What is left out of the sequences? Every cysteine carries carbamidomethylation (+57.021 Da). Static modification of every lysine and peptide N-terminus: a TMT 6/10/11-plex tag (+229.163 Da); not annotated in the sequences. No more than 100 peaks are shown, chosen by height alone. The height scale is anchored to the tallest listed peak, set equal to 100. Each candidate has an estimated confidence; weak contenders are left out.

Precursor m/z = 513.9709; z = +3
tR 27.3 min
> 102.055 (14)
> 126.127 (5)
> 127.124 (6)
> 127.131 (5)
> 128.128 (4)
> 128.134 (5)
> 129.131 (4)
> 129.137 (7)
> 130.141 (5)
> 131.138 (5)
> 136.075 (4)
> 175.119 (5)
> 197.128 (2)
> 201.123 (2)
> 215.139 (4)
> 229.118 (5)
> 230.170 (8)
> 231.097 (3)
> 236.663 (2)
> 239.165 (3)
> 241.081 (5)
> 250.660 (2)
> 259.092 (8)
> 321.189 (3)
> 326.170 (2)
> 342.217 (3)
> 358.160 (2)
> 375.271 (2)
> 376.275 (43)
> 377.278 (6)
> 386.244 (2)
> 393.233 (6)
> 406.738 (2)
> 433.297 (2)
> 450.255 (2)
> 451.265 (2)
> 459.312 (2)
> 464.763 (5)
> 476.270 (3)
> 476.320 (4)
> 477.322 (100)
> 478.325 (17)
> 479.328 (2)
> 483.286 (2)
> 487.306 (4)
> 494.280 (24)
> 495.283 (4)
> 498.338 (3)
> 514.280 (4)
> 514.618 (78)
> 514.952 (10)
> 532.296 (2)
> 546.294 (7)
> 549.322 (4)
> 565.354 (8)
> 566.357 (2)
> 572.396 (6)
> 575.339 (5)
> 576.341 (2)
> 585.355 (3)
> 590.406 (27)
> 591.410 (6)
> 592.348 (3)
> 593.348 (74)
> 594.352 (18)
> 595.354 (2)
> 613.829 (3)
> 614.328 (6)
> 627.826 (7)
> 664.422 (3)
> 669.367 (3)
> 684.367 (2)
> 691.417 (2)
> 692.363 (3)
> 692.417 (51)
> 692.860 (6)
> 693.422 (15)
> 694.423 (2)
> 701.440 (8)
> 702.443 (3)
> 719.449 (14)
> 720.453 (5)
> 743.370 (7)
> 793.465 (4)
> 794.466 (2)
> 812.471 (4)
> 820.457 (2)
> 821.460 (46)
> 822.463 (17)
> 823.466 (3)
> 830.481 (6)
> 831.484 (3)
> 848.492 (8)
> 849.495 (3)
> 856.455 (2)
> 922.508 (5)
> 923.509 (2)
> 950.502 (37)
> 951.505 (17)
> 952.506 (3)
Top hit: YTVVEELTK [99%]
PTMs: only the fixed ones
Molecular formula: C65[13C]8H120N12[15N]2O21
Precursor mass error: -3.4 ppm
Share of listed intensity explained: 78%
Backbone bonds with an ion: 8 of 8
Residues the ladder does not order: none
Matched peaks: 477.322 -> y2; 593.348 -> b3; 692.417 -> b4; 821.460 -> b5; 376.275 -> y1; 950.502 -> b6; 590.406 -> y3; 494.280 -> b2; 594.352 -> b3 isotope; 822.463 -> b5 isotope; 478.325 -> y2 isotope; 951.505 -> b6 isotope; 693.422 -> b4 isotope; 102.055 -> imm. E; 719.449 -> y4; 230.170 -> tag ion; 565.354 -> a3; 848.492 -> y5; 701.440 -> y4-H2O; 259.092 -> int. EE; 129.137 -> reporter ion; 830.481 -> y5-H2O; 591.410 -> y3 isotope; 393.233 -> b1; 127.124 -> reporter ion; 377.278 -> y1 isotope; 572.396 -> y3-H2O; 126.127 -> reporter ion; 575.339 -> b3-H2O; 922.508 -> a6; 131.138 -> reporter ion; 127.131 -> reporter ion; 130.141 -> reporter ion; 241.081 -> int. EE-H2O; 128.134 -> reporter ion; 229.118 -> int. VE; 720.453 -> y4 isotope; 495.283 -> b2 isotope; 128.128 -> reporter ion; 793.465 -> a5; 215.139 -> int. LT; 129.131 -> reporter ion; 136.075 -> imm. Y; 664.422 -> a4; 952.506 -> b6 2nd isotope; 239.165 -> y2(2+); 476.270 -> b2-H2O; 849.495 -> y5 isotope; 823.466 -> b5 2nd isotope; 702.443 -> y4-H2O isotope; 831.484 -> y5-H2O isotope; 231.097 -> int. EE-CO; 459.312 -> y2-H2O; 923.509 -> a6 isotope; 595.354 -> b3 2nd isotope; 197.128 -> int. LT-H2O; 694.423 -> b4 2nd isotope; 566.357 -> a3 isotope; 479.328 -> y2 2nd isotope; 201.123 -> int. TV; 794.466 -> a5 isotope; 358.160 -> int. VEE; 576.341 -> b3-H2O isotope
Probably mixed in: RNWLEYYIR, 3+, precursor 514.62. Ions: 175.119 -> y1; 451.265 -> y3; 614.328 -> y4; 743.370 -> y5; 856.455 -> y6

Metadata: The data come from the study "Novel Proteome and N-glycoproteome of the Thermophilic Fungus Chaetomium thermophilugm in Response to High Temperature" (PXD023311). The sample under study is from Thermochaetoides thermophila. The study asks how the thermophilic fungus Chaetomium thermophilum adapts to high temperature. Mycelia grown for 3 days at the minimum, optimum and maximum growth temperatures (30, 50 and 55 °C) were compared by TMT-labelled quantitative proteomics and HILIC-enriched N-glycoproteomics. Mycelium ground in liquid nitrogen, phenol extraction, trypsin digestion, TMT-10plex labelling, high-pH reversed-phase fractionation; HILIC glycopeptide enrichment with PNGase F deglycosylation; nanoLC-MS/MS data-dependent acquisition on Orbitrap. Digestion protease: trypsin. Precursors were fragmented using HCD; instrument: Q Exactive Plus.